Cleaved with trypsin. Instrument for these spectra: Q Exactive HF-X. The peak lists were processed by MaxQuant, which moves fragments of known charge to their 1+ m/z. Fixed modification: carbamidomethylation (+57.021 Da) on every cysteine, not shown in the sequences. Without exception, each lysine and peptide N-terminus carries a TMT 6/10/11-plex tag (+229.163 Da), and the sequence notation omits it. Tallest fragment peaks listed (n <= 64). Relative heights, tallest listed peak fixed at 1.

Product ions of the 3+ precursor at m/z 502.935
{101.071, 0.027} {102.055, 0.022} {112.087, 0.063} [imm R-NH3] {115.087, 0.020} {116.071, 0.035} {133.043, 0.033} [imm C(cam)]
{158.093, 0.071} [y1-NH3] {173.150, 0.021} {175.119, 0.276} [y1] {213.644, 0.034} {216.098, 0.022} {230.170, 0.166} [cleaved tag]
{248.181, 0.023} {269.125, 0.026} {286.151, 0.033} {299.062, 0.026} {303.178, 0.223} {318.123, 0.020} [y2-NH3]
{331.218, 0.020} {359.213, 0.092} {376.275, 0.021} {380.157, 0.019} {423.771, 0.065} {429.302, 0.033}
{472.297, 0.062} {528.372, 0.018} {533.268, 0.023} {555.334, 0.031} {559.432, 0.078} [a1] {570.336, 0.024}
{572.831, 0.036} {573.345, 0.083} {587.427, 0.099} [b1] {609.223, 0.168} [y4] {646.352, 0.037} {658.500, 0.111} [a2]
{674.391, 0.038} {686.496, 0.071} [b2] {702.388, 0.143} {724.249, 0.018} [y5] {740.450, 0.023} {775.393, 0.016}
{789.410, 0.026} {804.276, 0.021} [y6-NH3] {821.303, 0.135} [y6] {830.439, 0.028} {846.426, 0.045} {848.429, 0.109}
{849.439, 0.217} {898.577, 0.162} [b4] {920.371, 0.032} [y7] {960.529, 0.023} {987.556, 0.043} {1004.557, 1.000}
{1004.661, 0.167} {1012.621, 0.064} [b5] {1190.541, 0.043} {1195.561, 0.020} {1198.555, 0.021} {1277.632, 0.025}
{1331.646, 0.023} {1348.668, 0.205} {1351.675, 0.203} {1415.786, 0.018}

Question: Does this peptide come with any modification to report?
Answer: None.

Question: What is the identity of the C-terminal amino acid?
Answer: The residue is arginine (R).

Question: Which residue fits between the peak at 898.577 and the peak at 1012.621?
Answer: Peak-to-peak difference 114.044; matches asparagine (N), residue mass 114.043.

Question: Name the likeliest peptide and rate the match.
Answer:
- KVPDNCCR 99%

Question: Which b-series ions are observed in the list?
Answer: b1, b2, b4 and b5.

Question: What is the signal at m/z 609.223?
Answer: Identity of m/z 609.223: y4 - the last 4 residues (NCCR), charge 1+.

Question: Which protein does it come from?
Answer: 3-hydroxy-3-methylglutaryl-coenzyme A reductase (HMGCR, P04035), residues 363 to 370.